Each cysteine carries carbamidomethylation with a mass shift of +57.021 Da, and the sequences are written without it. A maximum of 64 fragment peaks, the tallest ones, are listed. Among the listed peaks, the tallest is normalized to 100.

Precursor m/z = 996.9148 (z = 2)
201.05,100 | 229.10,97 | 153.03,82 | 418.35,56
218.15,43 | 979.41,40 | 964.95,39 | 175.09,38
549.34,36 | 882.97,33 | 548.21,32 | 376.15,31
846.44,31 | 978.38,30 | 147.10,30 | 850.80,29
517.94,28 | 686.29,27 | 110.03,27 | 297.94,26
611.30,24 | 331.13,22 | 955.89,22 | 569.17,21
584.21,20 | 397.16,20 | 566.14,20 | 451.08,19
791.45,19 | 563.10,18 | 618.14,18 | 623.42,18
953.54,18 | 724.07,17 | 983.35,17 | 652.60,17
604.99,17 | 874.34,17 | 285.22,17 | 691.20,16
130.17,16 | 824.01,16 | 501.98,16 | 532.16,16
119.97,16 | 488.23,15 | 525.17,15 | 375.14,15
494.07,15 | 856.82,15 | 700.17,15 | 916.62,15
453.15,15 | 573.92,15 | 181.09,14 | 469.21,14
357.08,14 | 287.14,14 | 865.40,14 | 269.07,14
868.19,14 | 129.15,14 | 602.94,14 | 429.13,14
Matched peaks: y1 (147.10) | y2 (218.15) | y3 (331.13) | y4 (418.35) | y5 (549.34) | y6 (686.29) | y7 (846.44) | y8 (983.35) | y16++ (882.97) | b2 (229.10) | b3 (376.15) | b5 (548.21) | y1-H2O (129.15) | a2 (201.05) | a7 (691.20) | imm(H) (110.03) | imm(F) (119.97)
Rank 1: PMFGDNGSGM[+15.9949]HCHMSLAK
Match confidence: 0.99
Modified residues: oxidation on M10
Calculated monoisotopic mass: 1991.8110 Da
Precursor mass error: +2.0 ppm
Bond coverage: 11 of 17
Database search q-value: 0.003

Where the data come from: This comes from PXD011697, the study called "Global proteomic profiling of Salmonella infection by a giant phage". Material from Salmonella phage SPN3US was analysed. Recorded for this sample: material: cells; medium: M9CA medium with glucose. Digestion of the proteins employed trypsin. The data come from Orbitrap Fusion Lumos. MS2 resolution: low (0.5 m/z tolerance).